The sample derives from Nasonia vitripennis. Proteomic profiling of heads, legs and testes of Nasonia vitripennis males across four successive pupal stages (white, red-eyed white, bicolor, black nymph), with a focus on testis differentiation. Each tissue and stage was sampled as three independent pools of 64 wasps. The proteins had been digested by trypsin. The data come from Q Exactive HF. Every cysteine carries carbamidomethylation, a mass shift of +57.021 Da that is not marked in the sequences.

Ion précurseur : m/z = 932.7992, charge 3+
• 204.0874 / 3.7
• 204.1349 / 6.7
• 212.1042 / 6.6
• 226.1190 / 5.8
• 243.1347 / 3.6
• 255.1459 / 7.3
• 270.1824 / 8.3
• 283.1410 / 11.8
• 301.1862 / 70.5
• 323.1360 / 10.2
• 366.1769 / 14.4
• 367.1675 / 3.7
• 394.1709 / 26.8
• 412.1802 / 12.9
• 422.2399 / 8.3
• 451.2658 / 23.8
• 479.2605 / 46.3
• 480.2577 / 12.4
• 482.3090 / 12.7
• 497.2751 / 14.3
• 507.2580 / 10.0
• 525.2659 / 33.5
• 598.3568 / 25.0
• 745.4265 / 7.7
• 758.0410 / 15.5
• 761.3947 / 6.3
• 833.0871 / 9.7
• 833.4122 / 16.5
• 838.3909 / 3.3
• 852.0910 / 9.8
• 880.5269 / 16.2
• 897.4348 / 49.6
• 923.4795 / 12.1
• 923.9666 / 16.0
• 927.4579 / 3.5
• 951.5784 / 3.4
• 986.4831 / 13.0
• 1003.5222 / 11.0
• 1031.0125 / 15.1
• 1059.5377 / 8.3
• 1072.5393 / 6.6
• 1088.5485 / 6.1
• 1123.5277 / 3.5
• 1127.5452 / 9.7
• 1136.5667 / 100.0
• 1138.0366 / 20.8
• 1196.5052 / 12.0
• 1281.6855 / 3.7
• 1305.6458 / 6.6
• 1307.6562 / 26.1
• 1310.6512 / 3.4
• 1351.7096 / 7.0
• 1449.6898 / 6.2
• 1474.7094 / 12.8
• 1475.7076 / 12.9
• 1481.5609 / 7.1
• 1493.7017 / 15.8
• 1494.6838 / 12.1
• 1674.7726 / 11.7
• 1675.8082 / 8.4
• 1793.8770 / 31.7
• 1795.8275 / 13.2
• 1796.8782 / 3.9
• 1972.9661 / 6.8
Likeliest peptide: LEGPGAPGGPGIPGGPESEEAARDPTVPGK (90%)
Molecular formula: C120H190N34O43
Theoretical neutral mass: 2795.3726 Da
Error: +1.1 ppm
Explained intensity: 56%
Bond coverage: 10 of 29
Residues whose order the peaks leave open: L1-E2, P4-A6, P7-G8, G11-I12, P13-D24, P25-V27, G29-K30
Ion assignments: {"y24++": 1136.57, "y3": 301.19, "y18++": 897.43, "int PGGPGI": 479.26, "b6": 525.27, "y18": 1793.88, "y6": 598.36, "b10": 833.41, "y21++": 1031.01, "int PGGPG": 366.18, "y10-H2O++": 497.28, "y9-NH3": 923.48, "int GPGA": 283.14, "b12": 1003.52, "b6-H2O": 507.26, "y28+++": 852.09, "y24-H2O++": 1127.55, "y27+++": 833.09, "int PGIPG": 422.24, "y22++": 1059.54, "y2": 204.13, "int GPG": 212.10, "int PGA": 226.12, "b2": 243.13}